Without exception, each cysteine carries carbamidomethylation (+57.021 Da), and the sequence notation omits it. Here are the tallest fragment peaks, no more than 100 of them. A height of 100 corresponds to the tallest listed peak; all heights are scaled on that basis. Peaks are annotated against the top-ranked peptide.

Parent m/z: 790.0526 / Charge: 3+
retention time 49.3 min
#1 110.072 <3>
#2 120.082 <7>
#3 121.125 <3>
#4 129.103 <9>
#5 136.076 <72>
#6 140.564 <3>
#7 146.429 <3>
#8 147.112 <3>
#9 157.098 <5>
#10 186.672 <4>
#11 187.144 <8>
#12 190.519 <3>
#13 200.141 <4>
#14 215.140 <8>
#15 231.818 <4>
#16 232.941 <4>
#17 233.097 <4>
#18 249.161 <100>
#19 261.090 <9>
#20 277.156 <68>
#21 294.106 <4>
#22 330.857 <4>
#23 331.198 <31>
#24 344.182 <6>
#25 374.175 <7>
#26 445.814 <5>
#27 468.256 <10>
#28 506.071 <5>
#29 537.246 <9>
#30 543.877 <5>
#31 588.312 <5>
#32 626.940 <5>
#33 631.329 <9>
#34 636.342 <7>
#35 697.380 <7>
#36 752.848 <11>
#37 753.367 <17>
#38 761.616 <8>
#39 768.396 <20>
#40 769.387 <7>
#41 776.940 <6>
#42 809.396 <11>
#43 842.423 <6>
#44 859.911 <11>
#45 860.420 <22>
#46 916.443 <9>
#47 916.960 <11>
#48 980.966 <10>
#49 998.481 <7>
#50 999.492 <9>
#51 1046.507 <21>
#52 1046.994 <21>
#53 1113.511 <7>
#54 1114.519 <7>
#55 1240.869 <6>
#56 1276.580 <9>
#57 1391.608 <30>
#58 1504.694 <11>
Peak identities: 147.112 y1 +K | 331.198 y3 +PS | 468.256 y4 +H | 631.329 y5 +Y | 998.481 y8 +MVH | 1113.511 y9 +D | 1276.580 y10 +Y | 1391.608 y11 +D | 1504.694 y12 +I | 752.848 y12++ | 809.396 y13++ +L | 859.911 y14++ +T | 916.443 y15++ +L | 980.966 y16++ +E | 1046.507 y17++ +M | 277.156 b2 +YL | 537.246 b4 +ME | 129.103 y1-H2O | 157.098 y3-H2O++ | 860.420 b14-H2O++ | 249.161 a2 | 187.144 internal LT-CO | 215.140 internal LT | 233.097 internal ME-CO | 261.090 internal ME | 344.182 internal ELT | 374.175 internal LME | 110.072 immonium H | 136.076 immonium Y | 999.492 y8 iso1 | 1114.519 y9 iso1
Top hit: YLMELTLIDYDMVHYHPSK - 99%
PTMs: none; Calculated monoisotopic mass: 2367.1279 Da; Mass error: +3.4 ppm; Intensity explained: 74%; Bond coverage: 14 of 18; Protein: G2/mitotic-specific cyclin-B2 (CCNB2, O95067); Protein positions: 289-307

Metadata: Species of origin: Homo sapiens. Digestion of the proteins employed trypsin. Tandem mass spectra were obtained by HCD.